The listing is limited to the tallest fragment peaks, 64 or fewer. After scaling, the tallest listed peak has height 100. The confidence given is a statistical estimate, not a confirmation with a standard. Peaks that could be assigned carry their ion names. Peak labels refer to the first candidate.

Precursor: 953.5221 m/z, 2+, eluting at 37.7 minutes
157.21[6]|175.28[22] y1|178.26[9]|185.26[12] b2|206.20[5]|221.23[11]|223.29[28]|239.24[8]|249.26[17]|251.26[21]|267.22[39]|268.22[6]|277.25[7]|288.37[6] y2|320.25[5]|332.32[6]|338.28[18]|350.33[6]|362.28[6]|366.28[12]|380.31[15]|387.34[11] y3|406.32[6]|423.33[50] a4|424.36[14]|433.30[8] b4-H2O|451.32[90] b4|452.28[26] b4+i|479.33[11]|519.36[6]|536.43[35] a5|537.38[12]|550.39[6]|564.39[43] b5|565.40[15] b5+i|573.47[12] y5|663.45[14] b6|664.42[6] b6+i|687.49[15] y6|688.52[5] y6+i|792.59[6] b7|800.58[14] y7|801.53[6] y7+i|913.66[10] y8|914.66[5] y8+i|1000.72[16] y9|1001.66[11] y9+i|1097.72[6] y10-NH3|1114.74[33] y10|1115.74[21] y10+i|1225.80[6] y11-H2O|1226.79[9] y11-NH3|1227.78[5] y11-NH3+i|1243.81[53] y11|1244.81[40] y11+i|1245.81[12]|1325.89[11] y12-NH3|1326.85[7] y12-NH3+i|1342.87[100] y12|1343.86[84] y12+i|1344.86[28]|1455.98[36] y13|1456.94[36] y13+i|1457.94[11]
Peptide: LAEHIVENSLLNGEVIR
P(correct): 99%
Next best: none close
Theoretical neutral mass: 1905.0320 Da
Explained intensity: 73%
Bonds covered: 13 of 16
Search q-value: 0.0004
Source protein: 3-hydroxyacyl-CoA dehydrogenase type-2 (725274, A0A7M7G1R7)
Protein positions: 229-245
Neutral mass: 1905.030 Da
Specificity: one end was not made by the enzyme
Order not fixed by the main ion series: L1-A2, E3-H4, G13-E14

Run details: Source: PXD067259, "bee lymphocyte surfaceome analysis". Sampled organism(s): Apis mellifera. The sample: material: hemocytes; extract: cell-surface tryptic shaving peptides. The proteins underwent trypsin digestion. Fragmentation by HCD; spectra measured on Orbitrap Exploris 240. The fragment scans are low resolution (about ±0.5 m/z).